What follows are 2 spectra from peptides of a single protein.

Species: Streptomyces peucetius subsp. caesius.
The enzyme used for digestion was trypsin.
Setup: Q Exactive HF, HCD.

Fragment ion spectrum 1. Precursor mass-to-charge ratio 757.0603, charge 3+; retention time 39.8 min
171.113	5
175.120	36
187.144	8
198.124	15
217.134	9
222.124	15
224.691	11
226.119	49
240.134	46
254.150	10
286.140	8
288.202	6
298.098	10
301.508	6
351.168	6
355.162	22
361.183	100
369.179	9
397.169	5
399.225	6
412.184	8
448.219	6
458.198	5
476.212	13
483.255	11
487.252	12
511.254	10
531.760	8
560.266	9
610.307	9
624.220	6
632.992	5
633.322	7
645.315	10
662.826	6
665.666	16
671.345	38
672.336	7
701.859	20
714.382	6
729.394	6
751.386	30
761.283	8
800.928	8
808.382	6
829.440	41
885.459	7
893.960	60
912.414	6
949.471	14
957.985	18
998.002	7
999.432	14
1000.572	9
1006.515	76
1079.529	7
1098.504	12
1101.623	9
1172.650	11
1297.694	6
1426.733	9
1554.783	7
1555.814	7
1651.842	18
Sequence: EKPQEGVVLAVGPGRFEN(deam)GER
Match probability: 0.99
Fragment assignments: 171.113 internal-AV; 175.120 y1; 198.124 internal-PQ-CO; 226.119 internal-PQ; 240.134 b2-H2O; 254.150 internal-VGP; 286.140 internal-EGV; 355.162 internal-PQE; 361.183 y3; 412.184 internal-PQEG; 458.198 y4-H2O; 476.212 y4; 483.255 b4; 511.254 internal-PQEGV; 531.760 y9++; 560.266 y10++; 645.315 y12++; 671.345 y19+++; 701.859 y13++; 751.386 y14++; 800.928 y15++; 829.440 y16++; 885.459 y17-NH3++; 893.960 y17++; 949.471 y18-NH3++; 957.985 y18++; 998.002 y19-NH3++; 1006.515 y19++

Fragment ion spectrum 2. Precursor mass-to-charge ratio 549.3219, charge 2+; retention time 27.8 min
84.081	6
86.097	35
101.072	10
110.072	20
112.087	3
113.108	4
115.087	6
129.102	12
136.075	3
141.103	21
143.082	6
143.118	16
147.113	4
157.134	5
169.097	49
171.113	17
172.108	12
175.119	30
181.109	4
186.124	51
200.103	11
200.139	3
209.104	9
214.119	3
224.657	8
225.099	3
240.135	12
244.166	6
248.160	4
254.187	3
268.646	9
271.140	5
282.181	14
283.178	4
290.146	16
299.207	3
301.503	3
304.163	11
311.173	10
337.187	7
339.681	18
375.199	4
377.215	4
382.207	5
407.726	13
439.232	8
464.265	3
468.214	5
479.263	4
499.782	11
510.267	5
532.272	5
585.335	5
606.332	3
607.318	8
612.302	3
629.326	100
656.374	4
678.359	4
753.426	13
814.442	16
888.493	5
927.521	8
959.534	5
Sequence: VAIK(cam)PLEDR
Match probability: 0.90
Fragment assignments: 86.097 L/I immonium; 112.087 R-NH3 immonium; 143.118 a2; 171.113 b2; 175.119 y1; 290.146 y2; 407.726 y6++; 464.265 y7++; 499.782 y8++; 532.272 y4; 612.302 y5-NH3; 629.326 y5; 814.442 y6; 927.521 y7

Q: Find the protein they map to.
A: Co-chaperonin GroES (groES, A0ABY6IA13).

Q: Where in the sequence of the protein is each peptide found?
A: VAIKPLEDR (8-16), EKPQEGVVLAVGPGRFENGER (40-60).

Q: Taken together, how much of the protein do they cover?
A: Residues covered: 30; residues in the protein: 102; coverage: 29%.